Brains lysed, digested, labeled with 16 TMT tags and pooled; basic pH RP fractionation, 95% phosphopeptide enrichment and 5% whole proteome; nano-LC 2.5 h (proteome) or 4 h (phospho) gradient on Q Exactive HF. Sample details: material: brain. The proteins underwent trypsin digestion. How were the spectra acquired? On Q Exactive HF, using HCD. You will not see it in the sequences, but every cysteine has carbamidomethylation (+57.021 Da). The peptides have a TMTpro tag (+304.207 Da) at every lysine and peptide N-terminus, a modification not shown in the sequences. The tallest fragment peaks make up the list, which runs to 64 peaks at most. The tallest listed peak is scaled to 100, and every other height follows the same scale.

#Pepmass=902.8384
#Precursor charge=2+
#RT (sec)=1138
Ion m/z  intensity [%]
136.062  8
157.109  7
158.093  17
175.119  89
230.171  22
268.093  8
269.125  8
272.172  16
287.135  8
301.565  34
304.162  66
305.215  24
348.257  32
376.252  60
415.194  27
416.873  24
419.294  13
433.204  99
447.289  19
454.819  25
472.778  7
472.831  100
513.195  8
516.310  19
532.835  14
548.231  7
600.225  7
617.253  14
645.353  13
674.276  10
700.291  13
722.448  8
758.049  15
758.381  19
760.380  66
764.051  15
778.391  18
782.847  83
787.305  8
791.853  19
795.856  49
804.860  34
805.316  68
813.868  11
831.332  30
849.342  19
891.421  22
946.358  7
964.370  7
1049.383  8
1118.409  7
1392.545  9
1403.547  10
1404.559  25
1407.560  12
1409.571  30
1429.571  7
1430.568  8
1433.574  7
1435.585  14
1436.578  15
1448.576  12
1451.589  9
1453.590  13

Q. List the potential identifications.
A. AAS[+79.9663]EDMTS[+79.9663]DEER, high, 90% / AAS[+79.9663]EDMT[+79.9663]SDEER, very low, 5%

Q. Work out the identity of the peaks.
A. 157.109 = y1-H2O | 158.093 = y1-NH3 | 175.119 = y1 | 287.135 = y2-NH3 | 304.162 = y2 | 305.215 = tag ion | 348.257 = a1 | 376.252 = b1 | 415.194 = y3-H2O | 419.294 = a2 | 433.204 = y3 | 447.289 = b2 | 516.310 = b3-H3PO4 | 548.231 = y4 | 617.253 = y5-H3PO4 | 645.353 = b4-H3PO4 | 760.380 = b5-H3PO4 | 849.342 = y7-H3PO4 | 891.421 = b6-H3PO4 | 964.370 = y8-H3PO4 | 1403.547 = b10-H3PO4

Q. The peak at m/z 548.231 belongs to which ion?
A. For m/z 548.231, the assignment is y4: the last 4 residues (DEER), charge 1+.

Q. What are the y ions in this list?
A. y1, y2, y3 and y4.

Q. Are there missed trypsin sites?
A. No, none.

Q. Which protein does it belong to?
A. Protein capicua homolog (Cic, Q924A2), residues 1336 to 1347.